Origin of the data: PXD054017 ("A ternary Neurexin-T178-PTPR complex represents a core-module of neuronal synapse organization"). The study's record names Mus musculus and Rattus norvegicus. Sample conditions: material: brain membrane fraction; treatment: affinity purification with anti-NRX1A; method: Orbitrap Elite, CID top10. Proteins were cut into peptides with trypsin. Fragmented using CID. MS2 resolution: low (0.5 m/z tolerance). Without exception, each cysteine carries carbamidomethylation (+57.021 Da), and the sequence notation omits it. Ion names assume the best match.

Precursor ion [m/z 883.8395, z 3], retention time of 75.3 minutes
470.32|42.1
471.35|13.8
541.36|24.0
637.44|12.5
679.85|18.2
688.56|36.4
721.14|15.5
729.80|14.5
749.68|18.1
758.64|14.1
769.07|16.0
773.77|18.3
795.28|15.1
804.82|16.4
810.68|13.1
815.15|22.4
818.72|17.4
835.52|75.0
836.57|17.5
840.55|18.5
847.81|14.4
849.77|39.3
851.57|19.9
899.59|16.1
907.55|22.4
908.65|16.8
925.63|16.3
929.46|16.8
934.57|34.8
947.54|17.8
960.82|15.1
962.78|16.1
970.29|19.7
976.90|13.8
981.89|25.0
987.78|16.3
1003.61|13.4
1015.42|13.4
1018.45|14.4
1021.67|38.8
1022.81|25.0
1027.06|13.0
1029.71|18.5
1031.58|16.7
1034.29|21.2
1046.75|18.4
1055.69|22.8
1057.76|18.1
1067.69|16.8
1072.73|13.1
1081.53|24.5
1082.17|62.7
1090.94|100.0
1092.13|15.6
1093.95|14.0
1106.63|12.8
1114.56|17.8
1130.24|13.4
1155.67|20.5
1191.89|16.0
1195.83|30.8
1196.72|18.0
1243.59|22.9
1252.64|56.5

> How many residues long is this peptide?
Residue count: 24.

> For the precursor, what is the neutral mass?
2648.497 Da, which is the difference m/z − 1.00728 multiplied by 3.

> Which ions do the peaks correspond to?
470.32 [y4] | 471.35 [y4 13C] | 541.36 [y5] | 688.56 [y6] | 721.14 [b13-H2O++] | 758.64 [b14++] | 815.15 [b15++] | 835.52 [y7] | 836.57 [y7 13C] | 934.57 [y8] | 1003.61 [y9-H2O] | 1021.67 [y9] | 1022.81 [y9 13C] | 1090.94 [b20++] | 1195.83 [b22++] | 1252.64 [b23++]

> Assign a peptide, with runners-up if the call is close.
EQRVTGTLVFILTGLSVFM[Oxidation]APILK (confidence 99%)

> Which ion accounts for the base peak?
m/z 1090.94 = b20++; the first 20 residues (EQRVTGTLVFILTGLSVFMA), charge 2+.